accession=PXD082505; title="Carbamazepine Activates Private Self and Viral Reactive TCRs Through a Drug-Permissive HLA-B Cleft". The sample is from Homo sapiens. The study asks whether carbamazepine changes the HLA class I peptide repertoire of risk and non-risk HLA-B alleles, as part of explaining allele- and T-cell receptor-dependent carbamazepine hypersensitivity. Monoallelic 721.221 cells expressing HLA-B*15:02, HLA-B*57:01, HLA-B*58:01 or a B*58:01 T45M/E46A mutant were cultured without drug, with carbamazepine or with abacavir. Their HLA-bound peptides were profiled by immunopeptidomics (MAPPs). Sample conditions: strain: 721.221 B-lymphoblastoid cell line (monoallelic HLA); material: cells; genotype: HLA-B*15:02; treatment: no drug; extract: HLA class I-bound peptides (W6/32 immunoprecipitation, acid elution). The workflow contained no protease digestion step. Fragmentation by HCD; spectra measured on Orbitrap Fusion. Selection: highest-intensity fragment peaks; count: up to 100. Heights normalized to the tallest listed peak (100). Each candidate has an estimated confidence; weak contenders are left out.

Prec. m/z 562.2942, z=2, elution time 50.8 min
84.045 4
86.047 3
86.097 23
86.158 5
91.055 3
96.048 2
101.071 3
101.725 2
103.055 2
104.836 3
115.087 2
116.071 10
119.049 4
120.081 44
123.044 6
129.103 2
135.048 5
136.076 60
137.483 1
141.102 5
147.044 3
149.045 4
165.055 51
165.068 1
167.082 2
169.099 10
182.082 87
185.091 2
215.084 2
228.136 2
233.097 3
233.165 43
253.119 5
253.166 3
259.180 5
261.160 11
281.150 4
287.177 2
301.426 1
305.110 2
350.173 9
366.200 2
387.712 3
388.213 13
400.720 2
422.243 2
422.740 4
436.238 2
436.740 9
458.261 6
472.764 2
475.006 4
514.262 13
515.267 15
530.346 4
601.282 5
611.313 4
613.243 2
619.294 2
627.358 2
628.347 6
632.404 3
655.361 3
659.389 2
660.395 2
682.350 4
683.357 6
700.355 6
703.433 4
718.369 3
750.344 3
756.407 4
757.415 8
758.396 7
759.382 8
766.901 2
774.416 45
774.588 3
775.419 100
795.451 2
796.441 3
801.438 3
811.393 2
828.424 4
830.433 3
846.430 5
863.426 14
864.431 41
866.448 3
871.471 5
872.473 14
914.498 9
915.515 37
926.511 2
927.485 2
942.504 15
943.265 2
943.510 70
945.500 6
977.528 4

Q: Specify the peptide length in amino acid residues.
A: 9 amino acid residues.

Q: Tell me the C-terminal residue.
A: Y (tyrosine).

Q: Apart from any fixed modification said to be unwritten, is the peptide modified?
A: No, there is none to report.

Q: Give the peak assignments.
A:
182.082 y1
253.119 y2
350.173 y3
750.344 y6
863.426 y7
261.160 b2
530.346 b4
659.389 b5
774.416 b6
387.712 b6++
871.471 b7
436.238 b7++
942.504 b8
756.407 b6-H2O
233.165 a2
514.262 LRED internal
84.045 immonium E-H2O
86.097 immonium L/I
120.081 immonium F
136.076 immonium Y

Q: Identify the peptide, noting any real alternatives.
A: FILREDPAY
Match confidence: 99%

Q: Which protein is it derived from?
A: Pleckstrin (PLEK, P08567), residues 266 to 274.

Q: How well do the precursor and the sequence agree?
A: Referenced to the computed m/z of 562.2928, the error is +2.6 ppm.

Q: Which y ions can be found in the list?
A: y1, y2, y3, y6 and y7.

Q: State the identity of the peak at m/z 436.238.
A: It is b7++ at m/z 436.238: the first 7 residues (FILREDP), charge 2+.